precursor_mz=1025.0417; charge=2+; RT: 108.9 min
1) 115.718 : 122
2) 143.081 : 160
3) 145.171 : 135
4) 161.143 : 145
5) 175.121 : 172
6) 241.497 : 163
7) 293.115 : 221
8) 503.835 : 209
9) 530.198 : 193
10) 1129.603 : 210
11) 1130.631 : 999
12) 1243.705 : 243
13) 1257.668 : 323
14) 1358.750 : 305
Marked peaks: 175.121 y1; 1130.631 y10; 1243.705 y11; 1358.750 y12; 293.115 b2
Sequence: EYLADVDLPSPIVDISFR (probable)
Elemental formula: C94H145N21O30
Calculated mass: 2048.0466 Da
Precursor mass error: +10.8 ppm
Stretches of unproven order: E1-Y2, L3-V6, P9-F17

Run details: Cleavage enzyme: trypsin. The peptide ions were fragmented by HCD; the mass spectrometer was Orbitrap Fusion.